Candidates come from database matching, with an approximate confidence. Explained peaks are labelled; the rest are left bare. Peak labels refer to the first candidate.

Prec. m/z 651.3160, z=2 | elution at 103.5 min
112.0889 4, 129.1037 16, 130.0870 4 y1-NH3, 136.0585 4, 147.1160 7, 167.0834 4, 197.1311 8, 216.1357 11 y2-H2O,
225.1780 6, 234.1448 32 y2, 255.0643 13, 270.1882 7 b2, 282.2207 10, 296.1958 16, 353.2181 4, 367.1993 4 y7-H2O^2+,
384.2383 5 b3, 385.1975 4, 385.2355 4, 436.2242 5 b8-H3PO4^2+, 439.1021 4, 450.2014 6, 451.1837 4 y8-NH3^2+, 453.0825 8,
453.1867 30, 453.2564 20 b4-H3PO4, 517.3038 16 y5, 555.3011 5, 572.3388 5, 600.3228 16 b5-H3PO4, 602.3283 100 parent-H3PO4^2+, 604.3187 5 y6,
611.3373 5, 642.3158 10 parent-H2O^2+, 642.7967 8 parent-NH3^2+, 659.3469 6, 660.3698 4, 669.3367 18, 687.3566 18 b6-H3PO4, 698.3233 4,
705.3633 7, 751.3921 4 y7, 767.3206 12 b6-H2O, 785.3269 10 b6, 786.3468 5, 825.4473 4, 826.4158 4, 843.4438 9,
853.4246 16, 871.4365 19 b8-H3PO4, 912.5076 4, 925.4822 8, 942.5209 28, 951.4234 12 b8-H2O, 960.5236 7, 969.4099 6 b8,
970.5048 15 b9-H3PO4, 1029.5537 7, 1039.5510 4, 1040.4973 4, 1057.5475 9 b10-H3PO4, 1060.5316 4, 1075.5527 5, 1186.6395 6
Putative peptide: RLNS(+79.97)FSPSVSK (99%)
Modifications: phosphorylation on S4 | Formula: C53H89N16O20P | Calculated monoisotopic mass: 1300.6177 Da | Precursor mass error: -0.2 ppm | Backbone bonds with an ion: 7 of 10 | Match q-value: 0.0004 | Observed mass: 1300.617 Da

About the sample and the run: The sample: organism: Physcomitrella patens. Digestion: trypsin. The instrument used was TripleTOF 5600.